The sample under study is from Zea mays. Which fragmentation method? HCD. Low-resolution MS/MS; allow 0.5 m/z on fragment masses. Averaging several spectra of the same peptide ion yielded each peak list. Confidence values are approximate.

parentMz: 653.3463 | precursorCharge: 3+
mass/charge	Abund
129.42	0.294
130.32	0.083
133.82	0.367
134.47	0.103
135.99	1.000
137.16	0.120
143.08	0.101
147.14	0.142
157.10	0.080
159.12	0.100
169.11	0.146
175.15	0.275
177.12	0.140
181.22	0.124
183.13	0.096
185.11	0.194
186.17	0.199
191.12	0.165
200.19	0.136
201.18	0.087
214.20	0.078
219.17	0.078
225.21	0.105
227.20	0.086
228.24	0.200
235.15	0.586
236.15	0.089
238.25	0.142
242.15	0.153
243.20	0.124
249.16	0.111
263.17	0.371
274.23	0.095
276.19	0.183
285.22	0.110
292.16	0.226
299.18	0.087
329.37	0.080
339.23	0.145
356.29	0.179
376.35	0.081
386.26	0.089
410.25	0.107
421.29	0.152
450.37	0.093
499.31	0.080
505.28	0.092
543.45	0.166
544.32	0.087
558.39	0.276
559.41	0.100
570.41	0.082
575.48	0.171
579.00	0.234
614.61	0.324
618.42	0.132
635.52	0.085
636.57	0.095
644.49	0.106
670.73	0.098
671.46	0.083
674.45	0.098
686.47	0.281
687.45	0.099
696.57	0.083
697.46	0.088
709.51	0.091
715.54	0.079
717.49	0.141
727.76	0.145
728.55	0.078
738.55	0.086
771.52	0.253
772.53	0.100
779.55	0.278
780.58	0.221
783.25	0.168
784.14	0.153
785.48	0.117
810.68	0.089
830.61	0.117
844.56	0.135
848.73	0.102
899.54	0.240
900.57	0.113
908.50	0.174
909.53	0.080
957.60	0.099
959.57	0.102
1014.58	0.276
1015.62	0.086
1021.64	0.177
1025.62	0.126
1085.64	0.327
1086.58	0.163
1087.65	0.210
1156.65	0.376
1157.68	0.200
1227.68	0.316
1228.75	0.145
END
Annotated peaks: 135.99 immonium Y, 175.15 y1+, 235.15 a2+, 263.17 b2+, 274.23 y2+, 376.35 b3+, 421.29 y3+, 543.45 y9++, 558.39 y4+, 559.41 y4+ M+1, 579.00 y10++, 614.61 y11++, 618.42 b5+, 686.47 y5+, 687.45 y5+ M+1, 785.48 y6+, 848.73 y15++, 899.54 y7+, 900.57 y7+ M+1, 1014.58 y8+, 1015.62 y8+ M+1, 1085.64 y9+, 1086.58 y9+ M+1, 1156.65 y10+, 1157.68 y10+ M+1, 1227.68 y11+, 1228.75 y11+ M+1
Possible sequences:
1. VYLQNLAAADNVQHFVR: 99%
Monoisotopic mass: 1957.0170 Da
Cleavages seen: 14 of 16
Residues the ladder does not order: V1-Y2, Q4-N5